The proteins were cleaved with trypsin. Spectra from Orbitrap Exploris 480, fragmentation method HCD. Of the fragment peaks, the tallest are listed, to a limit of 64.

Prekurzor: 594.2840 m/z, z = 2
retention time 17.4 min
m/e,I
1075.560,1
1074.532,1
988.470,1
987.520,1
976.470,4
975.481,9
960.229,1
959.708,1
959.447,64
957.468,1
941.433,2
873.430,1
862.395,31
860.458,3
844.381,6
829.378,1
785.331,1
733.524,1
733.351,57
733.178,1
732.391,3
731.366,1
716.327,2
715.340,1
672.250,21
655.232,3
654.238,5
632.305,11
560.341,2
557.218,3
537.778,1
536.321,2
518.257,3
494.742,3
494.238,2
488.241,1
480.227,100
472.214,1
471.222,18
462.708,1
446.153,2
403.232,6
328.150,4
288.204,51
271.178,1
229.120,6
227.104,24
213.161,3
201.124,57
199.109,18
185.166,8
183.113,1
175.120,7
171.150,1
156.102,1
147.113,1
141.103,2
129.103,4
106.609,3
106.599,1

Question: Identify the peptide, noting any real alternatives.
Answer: DIPETNDDIR (confidence 0.99)

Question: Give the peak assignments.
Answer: 175.120 y1, 199.109 internal PE-CO, 201.124 a2, 227.104 internal PE, 229.120 b2, 271.178 y2-NH3, 288.204 y2, 328.150 internal PET, 403.232 y3, 446.153 internal TNDD, 471.222 y8-H2O^2, 480.227 y8^2, 518.257 y4, 632.305 y5, 672.250 internal PETNDD, 715.340 y6-H2O, 716.327 y6-NH3, 733.351 y6, 785.331 b7, 844.381 y7-H2O, 862.395 y7, 941.433 y8-H2O, 959.447 y8

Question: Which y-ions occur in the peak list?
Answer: y1, y2, y3, y4, y5, y6, y7 and y8.

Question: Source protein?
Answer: Hydroxylamine reductase (hcp, A0A4P6I3Q1, Solidesulfovibrio carbinolicus), residues 130 to 139.

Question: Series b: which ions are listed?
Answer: b2 and b7.